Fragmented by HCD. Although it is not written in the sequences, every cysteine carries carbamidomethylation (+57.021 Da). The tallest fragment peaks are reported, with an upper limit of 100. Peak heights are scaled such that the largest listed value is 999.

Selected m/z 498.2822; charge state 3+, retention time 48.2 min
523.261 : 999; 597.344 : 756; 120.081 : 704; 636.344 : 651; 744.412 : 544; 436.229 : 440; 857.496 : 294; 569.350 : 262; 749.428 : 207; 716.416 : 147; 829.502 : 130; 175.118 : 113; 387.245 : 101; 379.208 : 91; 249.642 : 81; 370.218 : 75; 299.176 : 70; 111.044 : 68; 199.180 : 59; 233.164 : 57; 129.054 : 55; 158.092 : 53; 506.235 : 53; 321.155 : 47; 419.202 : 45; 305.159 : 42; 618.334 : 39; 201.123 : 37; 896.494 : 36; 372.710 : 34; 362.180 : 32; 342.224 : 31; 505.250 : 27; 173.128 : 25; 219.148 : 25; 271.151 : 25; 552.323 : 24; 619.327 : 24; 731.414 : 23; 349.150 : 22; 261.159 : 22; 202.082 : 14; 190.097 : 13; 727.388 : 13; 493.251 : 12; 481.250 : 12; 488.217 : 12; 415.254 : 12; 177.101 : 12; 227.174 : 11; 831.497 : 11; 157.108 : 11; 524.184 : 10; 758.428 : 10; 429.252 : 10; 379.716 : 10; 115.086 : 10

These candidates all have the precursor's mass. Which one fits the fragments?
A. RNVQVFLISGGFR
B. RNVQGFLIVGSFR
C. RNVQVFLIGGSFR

Select A (RNVQVFLISGGFR). Tally of matched b and y ions: 16 for A, 4 for B and 14 for C.

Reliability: 0.99
Peak identities:
120.081,imm(F)
157.108,y1-H2O
158.092,y1-NH3
173.128,internal IS-CO
175.118,y1
177.101,b3-NH3++
199.180,internal LI-CO
201.123,internal IS
202.082,internal SGG
227.174,internal LI
233.164,internal FL-CO
249.642,b4++
261.159,internal FL
271.151,b2
299.176,b5++
305.159,y2-NH3
342.224,a3
349.150,internal SGGF
362.180,y3-NH3
370.218,b3
372.710,b6++
379.208,y3
419.202,y4-NH3
429.252,b7++
436.229,y4
481.250,b4-NH3
505.250,y5-H2O
506.235,y5-NH3
523.261,y5
569.350,a5
597.344,b5
618.334,y6-H2O
636.344,y6
716.416,a6
727.388,b6-NH3
731.414,y7-H2O
744.412,b6
749.428,y7
829.502,a7
857.496,b7
896.494,y8